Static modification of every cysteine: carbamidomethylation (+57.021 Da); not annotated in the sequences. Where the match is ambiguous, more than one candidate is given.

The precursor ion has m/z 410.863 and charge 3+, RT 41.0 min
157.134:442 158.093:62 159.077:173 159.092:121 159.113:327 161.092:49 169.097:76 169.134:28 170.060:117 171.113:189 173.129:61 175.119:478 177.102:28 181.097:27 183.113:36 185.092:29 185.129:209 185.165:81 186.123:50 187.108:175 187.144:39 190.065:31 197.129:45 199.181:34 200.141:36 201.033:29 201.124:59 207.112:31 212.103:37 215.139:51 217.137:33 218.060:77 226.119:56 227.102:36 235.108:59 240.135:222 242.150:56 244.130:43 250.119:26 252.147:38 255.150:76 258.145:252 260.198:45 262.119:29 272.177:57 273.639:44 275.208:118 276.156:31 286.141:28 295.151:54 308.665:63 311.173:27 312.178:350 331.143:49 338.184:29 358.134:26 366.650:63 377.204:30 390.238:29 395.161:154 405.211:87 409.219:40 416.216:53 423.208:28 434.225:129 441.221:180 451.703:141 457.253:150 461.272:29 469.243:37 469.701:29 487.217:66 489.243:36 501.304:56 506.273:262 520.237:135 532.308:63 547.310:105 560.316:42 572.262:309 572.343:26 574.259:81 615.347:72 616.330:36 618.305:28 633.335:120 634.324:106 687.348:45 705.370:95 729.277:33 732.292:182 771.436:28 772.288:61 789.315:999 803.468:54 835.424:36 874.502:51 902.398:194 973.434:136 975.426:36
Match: ASVALGCMEHR
Est. probability: 0.99
Mods: only the fixed ones
Molecular formula: C49H83N17O16S2
Explained intensity: 59%
Observed mass: 1229.567 Da
Labelled peaks: 175.12 y1, 312.18 y2, 441.22 y3, 572.26 y4, 732.29 y5, 366.65 y5 2+, 789.32 y6, 395.16 y6 2+, 902.40 y7, 451.70 y7 2+, 973.43 y8, 487.22 y8 2+, 159.08 b2, 258.15 b3, 158.09 y1-NH3, 295.15 y2-NH3, 423.21 y3-H2O, 358.13 y5-NH3 2+, 772.29 y6-NH3, 240.14 b3-H2O, 311.17 b4-H2O, 157.13 int. AL-CO, 159.11 int. SV-CO, 169.10 int. SV-H2O, 171.11 int. VA, 185.13 int. AL, 187.11 int. SV, 190.07 int. GC-CO, 218.06 int. GC, 242.15 int. ALG, 331.14 int. LGC

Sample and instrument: The peptides result from digestion with trypsin. The data come from Q Exactive.